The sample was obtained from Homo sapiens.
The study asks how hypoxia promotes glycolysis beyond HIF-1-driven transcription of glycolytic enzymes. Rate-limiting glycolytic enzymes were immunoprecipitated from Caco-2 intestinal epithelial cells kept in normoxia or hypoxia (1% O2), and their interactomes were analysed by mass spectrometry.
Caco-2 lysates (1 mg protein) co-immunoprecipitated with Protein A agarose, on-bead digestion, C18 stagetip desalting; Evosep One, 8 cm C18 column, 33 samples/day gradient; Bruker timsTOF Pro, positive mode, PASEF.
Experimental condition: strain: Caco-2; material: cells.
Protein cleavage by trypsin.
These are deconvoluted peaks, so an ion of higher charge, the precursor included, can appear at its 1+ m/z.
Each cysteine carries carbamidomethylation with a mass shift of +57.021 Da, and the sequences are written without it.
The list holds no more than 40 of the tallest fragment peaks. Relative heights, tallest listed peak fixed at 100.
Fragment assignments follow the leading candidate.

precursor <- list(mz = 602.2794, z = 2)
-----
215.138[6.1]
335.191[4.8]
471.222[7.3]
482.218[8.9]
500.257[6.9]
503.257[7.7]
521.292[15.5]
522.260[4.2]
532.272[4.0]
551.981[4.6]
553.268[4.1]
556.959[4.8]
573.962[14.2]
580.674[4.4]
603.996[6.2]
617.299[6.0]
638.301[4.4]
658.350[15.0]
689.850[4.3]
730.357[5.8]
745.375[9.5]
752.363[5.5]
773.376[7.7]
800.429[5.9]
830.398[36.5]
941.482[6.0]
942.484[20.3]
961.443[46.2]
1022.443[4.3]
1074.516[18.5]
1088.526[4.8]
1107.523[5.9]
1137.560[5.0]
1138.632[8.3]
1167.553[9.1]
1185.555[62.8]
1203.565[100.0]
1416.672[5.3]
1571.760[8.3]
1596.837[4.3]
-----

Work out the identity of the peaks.
* 335.191 = y3 +STK
* 521.292 = y5 +VS
* 658.350 = y6 +H
* 773.376 = y7 +D
* 830.398 = y8 +G
* 961.443 = y9 +M
* 1074.516 = y10 +L
* 215.138 = a2
* 1203.565 = prec

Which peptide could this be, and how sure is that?
ELMGDHVSSTK (strong, 90%)

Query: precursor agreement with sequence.
Error -13.2 ppm vs. calculated m/z 602.2873.

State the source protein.
Actin-like protein 8 (ACTL8, Q9H568), residues 314 to 324.

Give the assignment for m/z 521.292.
The ion observed at m/z 521.292 is y5. It represents the last 5 residues (VSSTK), charge 1+.